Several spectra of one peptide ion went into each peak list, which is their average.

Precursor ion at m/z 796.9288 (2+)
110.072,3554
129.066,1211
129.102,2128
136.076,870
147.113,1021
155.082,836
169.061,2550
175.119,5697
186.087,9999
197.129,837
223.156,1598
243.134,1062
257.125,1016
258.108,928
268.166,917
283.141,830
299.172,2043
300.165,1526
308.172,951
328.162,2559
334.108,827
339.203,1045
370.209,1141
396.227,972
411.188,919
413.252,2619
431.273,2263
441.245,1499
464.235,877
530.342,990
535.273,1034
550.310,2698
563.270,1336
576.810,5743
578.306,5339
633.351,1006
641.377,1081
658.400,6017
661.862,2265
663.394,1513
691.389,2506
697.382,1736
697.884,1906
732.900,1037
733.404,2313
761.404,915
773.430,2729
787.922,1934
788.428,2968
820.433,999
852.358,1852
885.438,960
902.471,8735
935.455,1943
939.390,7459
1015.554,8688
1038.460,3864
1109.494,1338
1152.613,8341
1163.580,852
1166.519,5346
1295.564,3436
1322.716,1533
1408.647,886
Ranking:
1. AGAAGLHIEDQVGAKR 99%
Modifications: none; Calculated monoisotopic mass: 1591.8431 Da; Bond coverage: 13 of 15; Protein match: 2-methylisocitrate lyase (prpB, P77541); Protein positions: 107-122; Species: Escherichia coli
Explained peaks: 902.471 is y8; 1015.554 is y9; 1152.613 is y10; 658.400 is y6; 576.810 is y10^2; 175.119 is y1; 578.306 is b7; 110.072 is imm. H; 788.428 is precursor-H2O^2 13C; 773.430 is y7; 550.310 is a7; 413.252 is a6; 328.162 is b5; 691.389 is b8; 661.862 is y12^2; 431.273 is y4; 935.455 is b10; 787.922 is precursor-H2O^2; 697.884 is y13^2 13C; 697.382 is y13^2; 1322.716 is y12; 300.165 is a5; 663.394 is a8; 441.245 is b6; 129.066 is b2; 641.377 is y6-NH3; 243.134 is internal-IE; 732.900 is y14^2; 257.125 is internal-GAAG; 633.351 is y11^2; 820.433 is b9; 530.342 is y5; 885.438 is y8-NH3; 308.172 is internal-GLH; 761.404 is y15^2

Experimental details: The biological source of the sample is Escherichia coli. How were the ions fragmented? By HCD.